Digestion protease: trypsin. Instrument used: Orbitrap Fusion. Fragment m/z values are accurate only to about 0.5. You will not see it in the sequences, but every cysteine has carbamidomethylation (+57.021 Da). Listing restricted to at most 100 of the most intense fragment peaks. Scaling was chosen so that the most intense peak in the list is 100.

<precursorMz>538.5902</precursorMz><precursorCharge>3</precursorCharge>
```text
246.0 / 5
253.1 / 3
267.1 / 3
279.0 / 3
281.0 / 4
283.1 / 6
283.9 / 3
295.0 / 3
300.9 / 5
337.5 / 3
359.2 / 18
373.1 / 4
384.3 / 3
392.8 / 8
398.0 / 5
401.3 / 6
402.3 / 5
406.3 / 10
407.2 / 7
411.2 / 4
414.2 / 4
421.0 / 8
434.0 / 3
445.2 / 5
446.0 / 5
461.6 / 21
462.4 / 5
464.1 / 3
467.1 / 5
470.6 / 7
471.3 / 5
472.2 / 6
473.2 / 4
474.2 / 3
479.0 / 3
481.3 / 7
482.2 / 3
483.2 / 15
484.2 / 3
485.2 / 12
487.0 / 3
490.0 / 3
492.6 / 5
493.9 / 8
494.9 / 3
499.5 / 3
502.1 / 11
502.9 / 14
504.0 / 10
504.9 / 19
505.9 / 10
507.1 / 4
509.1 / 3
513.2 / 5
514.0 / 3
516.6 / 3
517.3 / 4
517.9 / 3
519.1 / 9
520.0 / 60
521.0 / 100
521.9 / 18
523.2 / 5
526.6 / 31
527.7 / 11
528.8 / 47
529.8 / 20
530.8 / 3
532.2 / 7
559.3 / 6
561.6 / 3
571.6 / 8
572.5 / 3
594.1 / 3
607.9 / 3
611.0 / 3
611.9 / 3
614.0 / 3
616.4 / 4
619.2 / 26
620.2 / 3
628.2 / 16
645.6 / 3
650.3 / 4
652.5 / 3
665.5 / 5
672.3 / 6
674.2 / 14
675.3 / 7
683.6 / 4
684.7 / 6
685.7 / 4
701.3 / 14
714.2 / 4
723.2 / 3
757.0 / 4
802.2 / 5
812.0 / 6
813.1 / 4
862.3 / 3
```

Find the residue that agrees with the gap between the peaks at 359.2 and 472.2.
The residue mass of leucine or isoleucine (L/I) is 113.1, which matches the gap of 113.0.

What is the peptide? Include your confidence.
{"DHPYDPSQDSILAR": "confident, 99%"}

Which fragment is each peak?
359.2,y3
472.2,y4
559.3,y5
674.2,y6
493.9,y9^2
253.1,b2
513.2,b4
571.6,b10^2
461.6,b8-H2O^2
619.2,b11-H2O^2
628.2,b5 or b11^2
675.3,y6 isotope

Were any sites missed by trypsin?
There are none.

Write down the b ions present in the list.
b2, b4 and b10.

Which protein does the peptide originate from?
V-type proton ATPase subunit F (KP509_02G010300, A0A8T2VAK4), residues 95 to 108.